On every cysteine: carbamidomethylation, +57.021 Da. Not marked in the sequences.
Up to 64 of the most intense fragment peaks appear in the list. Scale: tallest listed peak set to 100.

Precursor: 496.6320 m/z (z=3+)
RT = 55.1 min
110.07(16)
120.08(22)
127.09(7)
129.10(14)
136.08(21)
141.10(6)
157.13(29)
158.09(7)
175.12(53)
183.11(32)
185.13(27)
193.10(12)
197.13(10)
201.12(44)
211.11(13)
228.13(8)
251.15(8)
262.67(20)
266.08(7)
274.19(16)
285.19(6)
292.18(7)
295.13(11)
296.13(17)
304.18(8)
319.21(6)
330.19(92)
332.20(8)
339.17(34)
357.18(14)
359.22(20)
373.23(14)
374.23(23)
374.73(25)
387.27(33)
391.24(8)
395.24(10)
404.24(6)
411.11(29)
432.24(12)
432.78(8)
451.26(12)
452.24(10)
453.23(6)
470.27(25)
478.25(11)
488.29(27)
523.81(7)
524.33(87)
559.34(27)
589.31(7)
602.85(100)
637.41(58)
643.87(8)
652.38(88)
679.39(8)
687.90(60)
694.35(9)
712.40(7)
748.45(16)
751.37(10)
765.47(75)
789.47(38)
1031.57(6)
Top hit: IAVSATRPPAVLHR
Probability correct: 0.99
Monoisotopic mass: 1486.8732 Da | Matched intensity: 40% | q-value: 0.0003 | Protein's organism: Mycobacterium tuberculosis | Stretches of unproven order: T6-R7, P8-A10, V11-H13
Peak annotations: 175.12 -> y1; 524.33 -> y4; 262.67 -> y4++; 789.47 -> y7; 395.24 -> y7++; 523.81 -> y9++; 559.34 -> y10++; 602.85 -> y11++; 652.38 -> y12++; 687.90 -> y13++; 185.13 -> b2; 158.09 -> y1-NH3; 643.87 -> y12-NH3++; 679.39 -> y13-NH3++; 157.13 -> a2; 110.07 -> imm(H)
Likely co-fragmented peptide: EVQIHLVR (2+), giving 274.19 -> y2; 357.18 -> b3; 387.27 -> y3; 637.41 -> y5; 765.47 -> y6

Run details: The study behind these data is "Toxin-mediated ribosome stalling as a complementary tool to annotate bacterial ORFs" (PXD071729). The biological material was derived from Mycobacterium tuberculosis H37Rv. The proteins had been digested by trypsin. Instrument of acquisition: Orbitrap Eclipse.